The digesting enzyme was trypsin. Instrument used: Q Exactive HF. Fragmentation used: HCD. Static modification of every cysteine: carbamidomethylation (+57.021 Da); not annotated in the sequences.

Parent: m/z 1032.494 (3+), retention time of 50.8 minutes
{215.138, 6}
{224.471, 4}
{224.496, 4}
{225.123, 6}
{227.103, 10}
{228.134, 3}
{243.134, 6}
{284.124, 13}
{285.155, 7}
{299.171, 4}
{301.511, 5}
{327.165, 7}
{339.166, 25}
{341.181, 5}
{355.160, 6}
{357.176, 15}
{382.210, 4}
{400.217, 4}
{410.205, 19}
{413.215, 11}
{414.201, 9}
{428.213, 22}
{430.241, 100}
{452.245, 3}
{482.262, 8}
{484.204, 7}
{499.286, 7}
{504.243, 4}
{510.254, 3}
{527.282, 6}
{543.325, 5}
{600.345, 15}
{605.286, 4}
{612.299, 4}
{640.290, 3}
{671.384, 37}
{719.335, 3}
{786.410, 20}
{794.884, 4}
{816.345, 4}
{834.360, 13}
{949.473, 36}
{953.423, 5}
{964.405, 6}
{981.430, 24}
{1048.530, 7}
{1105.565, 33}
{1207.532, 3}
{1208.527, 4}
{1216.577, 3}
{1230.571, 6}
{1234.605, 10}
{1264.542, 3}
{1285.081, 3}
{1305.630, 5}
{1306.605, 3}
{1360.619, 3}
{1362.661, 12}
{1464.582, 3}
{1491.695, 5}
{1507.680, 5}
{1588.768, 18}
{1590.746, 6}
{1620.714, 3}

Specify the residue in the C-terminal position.
Arginine, i.e. R.

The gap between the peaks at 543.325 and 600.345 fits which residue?
Observed difference: 57.020. Matching residue: glycine (G). Residue mass: 57.021.

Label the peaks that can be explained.
- y4, 430.241
- y5, 543.325
- y6, 600.345
- y7, 671.384
- y8, 786.410
- y9, 949.473
- y10, 1048.530
- y11, 1105.565
- y12, 1234.605
- y13, 1305.630
- y14, 1362.661
- y15, 1491.695
- y16, 1588.768
- y16^2, 794.884
- y24^2, 1285.081
- b2, 243.134
- b3, 357.176
- b4, 428.213
- b5, 527.282
- b12, 1360.619
- y4-17, 413.215
- b2-18, 225.123
- b3-18, 339.166
- b4-18, 410.205
- b5-17, 510.254
- a2, 215.138
- a4, 400.217
- a5, 499.286
- internal-PE, 227.103
- internal-LN, 228.134
- internal-PEG, 284.124
- internal-NAV, 285.155
- internal-LNA, 299.171
- internal-PDK, 341.181
- internal-PEGA, 355.160
- internal-NAVP, 382.210
- internal-PEGAE, 484.204
- internal-PDKY, 504.243
- internal-PDKYTN, 719.335

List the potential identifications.
ELNAVPDKYTNDFPEGAEGVYDAGIPGTR, 99%

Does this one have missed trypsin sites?
The missed-cleavage count is 1, with no cut after K8.

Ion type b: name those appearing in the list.
b2, b3, b4, b5 and b12.